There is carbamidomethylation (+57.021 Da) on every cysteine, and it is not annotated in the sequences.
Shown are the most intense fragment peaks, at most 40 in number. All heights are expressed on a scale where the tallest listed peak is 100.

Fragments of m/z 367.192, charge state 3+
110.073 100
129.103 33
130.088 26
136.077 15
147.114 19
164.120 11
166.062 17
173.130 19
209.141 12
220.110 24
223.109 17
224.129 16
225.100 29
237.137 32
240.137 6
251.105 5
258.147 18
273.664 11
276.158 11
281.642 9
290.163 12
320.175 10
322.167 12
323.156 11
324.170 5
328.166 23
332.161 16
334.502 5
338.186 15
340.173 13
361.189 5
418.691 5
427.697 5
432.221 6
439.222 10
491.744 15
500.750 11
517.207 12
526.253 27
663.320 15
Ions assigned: 147.114: y1+ +K; 276.158: y2+ +E; 439.222: y3+ +Y; 526.253: y4+ +S; 663.320: y5+ +H; 332.161: y5++; 432.221: y7++ +SL; 500.750: y8++ +H; 237.137: b2+ +VH; 324.170: b3+ +S; 129.103: y1-H2O+; 130.088: y1-NH3+; 258.147: y2-H2O+; 323.156: y5-H2O++; 491.744: y8-H2O++; 209.141: a2+; 361.189: parent-H2O+++; 223.109: int SY-CO; 225.100: int HS; 251.105: int SY; 320.175: int HSL-H2O; 338.186: int HSL; 517.207: int HSYE; 110.073: imm H; 136.077: imm Y
Assignment: VHSLHSYEK (prob. 0.99)
Elemental formula: C49H74N14O15 | Explained intensity: 72% | Backbone bonds with an ion: 8 of 8 | Protein: Inosine-5'-monophosphate dehydrogenase 2 (IMPDH2, P12268) | Location: 503-511 | Protein's organism: Homo sapiens | Neutral mass: 1098.554 Da | Order taken from the database: none

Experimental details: Sampled organism(s): Homo sapiens. For these spectra the fragmentation method was HCD.